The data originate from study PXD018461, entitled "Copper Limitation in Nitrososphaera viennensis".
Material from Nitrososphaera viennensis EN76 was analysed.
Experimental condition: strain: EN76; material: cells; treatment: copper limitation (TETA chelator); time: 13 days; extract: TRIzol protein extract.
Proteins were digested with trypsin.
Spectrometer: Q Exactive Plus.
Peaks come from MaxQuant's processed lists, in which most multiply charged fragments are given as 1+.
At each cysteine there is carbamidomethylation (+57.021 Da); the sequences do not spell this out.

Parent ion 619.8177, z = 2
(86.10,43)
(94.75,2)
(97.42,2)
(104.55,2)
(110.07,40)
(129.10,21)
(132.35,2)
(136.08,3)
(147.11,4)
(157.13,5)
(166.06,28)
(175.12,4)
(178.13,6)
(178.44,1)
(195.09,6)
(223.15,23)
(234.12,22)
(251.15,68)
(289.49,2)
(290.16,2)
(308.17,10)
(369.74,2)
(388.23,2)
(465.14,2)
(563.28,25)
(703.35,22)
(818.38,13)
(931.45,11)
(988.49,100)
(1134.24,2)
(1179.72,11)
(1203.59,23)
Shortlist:
  LHGLDWENVR - 99%
Monoisotopic mass: 1237.6204 Da; Mass error: +0.4 ppm; Explained intensity: 73%; Bond coverage: 7 of 9; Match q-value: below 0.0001; Protein match: Glycerol-1-phosphate dehydrogenase [NAD(P)+] (egsA, A0A060HFS1); Species: Nitrososphaera viennensis; Order not fixed by the main ion series: W6-E7, N8-V9
Assigned peaks: L/I immonium = 86.10 | H immonium = 110.07 | y1 = 175.12 | int HG = 195.09 | a2 = 223.15 | b2 = 251.15 | b3-H2O = 290.16 | b3 = 308.17 | y3 = 388.23 | y9 2+ = 563.28 | y5 = 703.35 | y6 = 818.38 | y7 = 931.45 | y8 = 988.49